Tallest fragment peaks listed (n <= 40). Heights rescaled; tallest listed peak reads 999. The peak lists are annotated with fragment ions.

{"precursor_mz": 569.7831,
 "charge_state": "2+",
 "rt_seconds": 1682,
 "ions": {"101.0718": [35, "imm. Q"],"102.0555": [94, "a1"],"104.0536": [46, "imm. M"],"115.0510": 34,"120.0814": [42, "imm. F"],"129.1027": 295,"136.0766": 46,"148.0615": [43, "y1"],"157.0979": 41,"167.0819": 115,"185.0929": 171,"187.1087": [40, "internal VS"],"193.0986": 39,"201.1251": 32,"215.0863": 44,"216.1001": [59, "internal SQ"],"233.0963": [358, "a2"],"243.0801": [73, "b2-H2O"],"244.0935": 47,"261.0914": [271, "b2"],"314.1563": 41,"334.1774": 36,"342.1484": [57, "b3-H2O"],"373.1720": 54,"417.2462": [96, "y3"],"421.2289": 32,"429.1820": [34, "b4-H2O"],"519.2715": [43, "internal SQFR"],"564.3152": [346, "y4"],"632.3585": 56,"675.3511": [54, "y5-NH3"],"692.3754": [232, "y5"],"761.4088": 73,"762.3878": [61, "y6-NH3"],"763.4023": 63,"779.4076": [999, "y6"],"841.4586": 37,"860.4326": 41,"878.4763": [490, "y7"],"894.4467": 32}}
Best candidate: EMVSQFRLE
Est. probability: 99%
PTMs: none
Calculated monoisotopic mass: 1137.5488 Da
Precursor mass error: +2.5 ppm
Matched intensity: 72%
Cleavages seen: 6 of 8
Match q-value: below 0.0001
From protein: Methyl-accepting chemotaxis sensory transducer with Cache sensor (SAMN02745219_02457, A0A1M6IZA0)
Observed mass: 1137.552 Da

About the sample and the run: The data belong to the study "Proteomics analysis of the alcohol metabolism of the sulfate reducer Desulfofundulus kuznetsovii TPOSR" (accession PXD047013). The sample material stems from Desulfofundulus sp. TPOSR. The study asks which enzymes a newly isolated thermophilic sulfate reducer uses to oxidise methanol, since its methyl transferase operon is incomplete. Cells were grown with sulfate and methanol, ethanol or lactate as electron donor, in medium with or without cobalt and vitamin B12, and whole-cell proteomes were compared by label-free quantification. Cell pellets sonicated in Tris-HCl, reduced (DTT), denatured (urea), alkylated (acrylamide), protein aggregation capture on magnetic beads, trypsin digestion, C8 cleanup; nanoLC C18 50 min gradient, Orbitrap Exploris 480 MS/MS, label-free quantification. Experimental condition: strain: TPOSR (DSM 110707); genome: GCF_011393055.1; material: cells; treatment: lactate (20 mM) as electron donor; time: mid-exponential phase. Protease: trypsin. Which instrument and fragmentation? Orbitrap Exploris 480 and HCD.